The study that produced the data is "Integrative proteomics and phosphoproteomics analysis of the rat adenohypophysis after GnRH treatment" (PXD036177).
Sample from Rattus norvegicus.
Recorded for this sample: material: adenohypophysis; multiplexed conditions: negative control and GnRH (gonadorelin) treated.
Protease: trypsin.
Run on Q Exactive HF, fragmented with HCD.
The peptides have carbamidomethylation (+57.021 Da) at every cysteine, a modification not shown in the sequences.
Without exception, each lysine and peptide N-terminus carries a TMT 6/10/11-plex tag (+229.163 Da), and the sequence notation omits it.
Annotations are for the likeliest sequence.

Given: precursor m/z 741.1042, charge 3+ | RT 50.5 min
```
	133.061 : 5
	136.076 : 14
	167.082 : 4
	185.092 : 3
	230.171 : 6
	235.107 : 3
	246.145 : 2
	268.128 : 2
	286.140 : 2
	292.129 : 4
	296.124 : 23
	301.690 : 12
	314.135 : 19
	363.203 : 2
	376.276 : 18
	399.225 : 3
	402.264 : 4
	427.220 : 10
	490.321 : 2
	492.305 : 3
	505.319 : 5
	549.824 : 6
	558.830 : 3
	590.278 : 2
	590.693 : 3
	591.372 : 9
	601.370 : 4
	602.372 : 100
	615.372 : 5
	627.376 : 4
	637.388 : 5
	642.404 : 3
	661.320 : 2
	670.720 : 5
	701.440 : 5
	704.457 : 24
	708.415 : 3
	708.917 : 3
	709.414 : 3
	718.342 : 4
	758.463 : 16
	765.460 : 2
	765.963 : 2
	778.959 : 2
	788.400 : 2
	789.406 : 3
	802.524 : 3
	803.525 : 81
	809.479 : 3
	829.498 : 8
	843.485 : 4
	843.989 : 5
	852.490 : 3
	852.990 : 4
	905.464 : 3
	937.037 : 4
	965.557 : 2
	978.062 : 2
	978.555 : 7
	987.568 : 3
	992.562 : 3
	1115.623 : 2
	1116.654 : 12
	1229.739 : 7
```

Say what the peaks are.
y1 = 376.276, y2 = 505.319, y3 = 602.372, y3 2+ = 301.690, y4 = 701.440, y5 = 758.463, y6 = 829.498, y7 = 992.562, b2 = 492.305, b3 = 591.372, b4 = 704.457, b5 = 803.525, b8 = 1116.654, b9 = 1229.739, PS-H2O internal = 167.082, PS internal = 185.092, YA internal = 235.107, YAG internal = 292.129, PSE-H2O internal = 296.124, PSE internal = 314.135, PSEL internal = 427.220, PSELYA internal = 661.320, imm. Y = 136.076, cleaved tag = 230.171

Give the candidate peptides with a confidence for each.
- YVVLVPSELYAGVPEK - 99%